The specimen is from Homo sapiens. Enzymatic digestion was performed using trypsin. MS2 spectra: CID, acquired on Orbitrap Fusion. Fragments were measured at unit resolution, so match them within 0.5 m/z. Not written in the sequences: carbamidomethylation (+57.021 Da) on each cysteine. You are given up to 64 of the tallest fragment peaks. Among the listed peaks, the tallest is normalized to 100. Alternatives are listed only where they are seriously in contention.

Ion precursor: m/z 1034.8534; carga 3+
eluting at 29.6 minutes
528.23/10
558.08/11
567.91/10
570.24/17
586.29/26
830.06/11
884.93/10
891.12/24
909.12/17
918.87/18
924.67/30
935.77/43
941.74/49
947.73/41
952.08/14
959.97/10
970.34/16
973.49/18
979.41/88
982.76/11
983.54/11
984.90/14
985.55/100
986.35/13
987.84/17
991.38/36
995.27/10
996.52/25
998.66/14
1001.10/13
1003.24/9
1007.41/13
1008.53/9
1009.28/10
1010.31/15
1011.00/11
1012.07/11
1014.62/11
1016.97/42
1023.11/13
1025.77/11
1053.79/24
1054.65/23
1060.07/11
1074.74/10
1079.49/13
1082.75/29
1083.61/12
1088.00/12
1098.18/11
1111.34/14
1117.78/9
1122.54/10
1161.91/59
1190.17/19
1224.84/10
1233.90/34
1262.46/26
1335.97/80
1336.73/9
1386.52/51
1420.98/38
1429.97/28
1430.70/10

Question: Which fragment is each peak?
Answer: y_11 = 996.52, b_17++ = 952.08, b_18++ +F = 1025.77, b_20++ +GG = 1082.75, b_21++ +G = 1111.34, b_22++ +T = 1161.91, b_23++ +G = 1190.17, b_24++ +S = 1233.90, b_25++ +G = 1262.46, b_26++ +F = 1335.97, b_27++ +T = 1386.52, b_28++ +S = 1429.97, b_29+++ +L = 991.38

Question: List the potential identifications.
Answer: KLADQCTGLQGFLVFHSFGGGTGSGFTSLL (0.99)

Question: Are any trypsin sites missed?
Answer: The count is 1, after K1.